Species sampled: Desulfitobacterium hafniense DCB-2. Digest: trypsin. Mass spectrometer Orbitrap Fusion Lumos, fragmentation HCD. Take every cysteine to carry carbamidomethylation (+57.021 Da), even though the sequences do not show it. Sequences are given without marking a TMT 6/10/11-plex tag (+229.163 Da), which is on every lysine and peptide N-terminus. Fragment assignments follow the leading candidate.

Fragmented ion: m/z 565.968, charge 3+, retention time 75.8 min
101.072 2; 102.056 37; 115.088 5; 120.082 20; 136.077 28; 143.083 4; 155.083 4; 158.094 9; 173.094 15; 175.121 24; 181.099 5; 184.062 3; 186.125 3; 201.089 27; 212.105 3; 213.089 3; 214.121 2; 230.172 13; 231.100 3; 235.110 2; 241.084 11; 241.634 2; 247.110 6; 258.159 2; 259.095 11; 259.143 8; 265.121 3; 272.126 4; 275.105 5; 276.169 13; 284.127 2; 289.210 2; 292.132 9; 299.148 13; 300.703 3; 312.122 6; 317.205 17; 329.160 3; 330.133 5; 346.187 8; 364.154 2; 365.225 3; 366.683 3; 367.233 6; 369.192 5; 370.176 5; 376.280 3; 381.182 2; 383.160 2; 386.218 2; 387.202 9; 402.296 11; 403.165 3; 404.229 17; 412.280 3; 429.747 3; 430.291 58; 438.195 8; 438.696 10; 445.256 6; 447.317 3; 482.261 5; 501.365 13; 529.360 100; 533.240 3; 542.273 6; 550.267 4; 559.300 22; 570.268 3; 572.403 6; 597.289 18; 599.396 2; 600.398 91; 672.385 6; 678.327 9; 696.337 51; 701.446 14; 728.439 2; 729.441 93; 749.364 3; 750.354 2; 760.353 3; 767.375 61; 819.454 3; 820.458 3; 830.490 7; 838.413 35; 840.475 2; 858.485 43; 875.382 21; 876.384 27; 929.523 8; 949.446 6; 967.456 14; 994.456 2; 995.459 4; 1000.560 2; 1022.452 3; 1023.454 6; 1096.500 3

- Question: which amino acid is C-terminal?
  Arginine, written R.

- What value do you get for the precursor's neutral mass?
  The m/z less the proton mass (1.00728), all multiplied by 3, is 1694.882 Da.

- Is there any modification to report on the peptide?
  Modifications to report: none.

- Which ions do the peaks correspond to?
  175.121 y1+ | 276.169 y2+ | 404.229 y3+ | 696.337 y5+ | 767.375 y6+ | 838.413 y7+ | 967.456 y8+ | 1096.500 y9+ | 317.205 b1+ | 430.291 b2+ | 529.360 b3+ | 600.398 b4+ | 729.441 b5+ | 858.485 b6+ | 929.523 b7+ | 1000.560 b8+ | 158.094 y1-NH3+ | 258.159 y2-H2O+ | 259.143 y2-NH3+ | 386.218 y3-H2O+ | 387.202 y3-NH3+ | 550.267 y4-NH3+ | 678.327 y5-H2O+ | 749.364 y6-H2O+ | 750.354 y6-NH3+ | 949.446 y8-H2O+ | 412.280 b2-H2O+ | 840.475 b6-H2O+ | 289.210 a1+ | 402.296 a2+ | 501.365 a3+ | 572.403 a4+ | 701.446 a5+ | 830.490 a6+ | 115.088 int AA-CO | 143.083 int AA | 173.094 int AE-CO | 201.089 int AE | 231.100 int EE-CO | 241.084 int EE-H2O | 259.095 int EE | 272.126 int EAA | 292.132 int YQ | 312.122 int AEE-H2O | 330.133 int AEE | 364.154 int AEY | 101.072 imm Q | 102.056 imm E | 136.077 imm Y | 230.172 tag ion

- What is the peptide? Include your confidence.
  SLVAEEAAEYQTR
Reliability: secure, 99%
Close rivals: none found
Apparently also in the isolation window: HDDYDFINVGNR (3+), giving 346.187 y3+ | 445.256 y4+ | 482.261 b2+ | 559.300 y5+ | 597.289 b3+ | 672.385 y6+ | 760.353 b4+ | 819.454 y7+ | 875.382 b5+ | 1022.452 b6+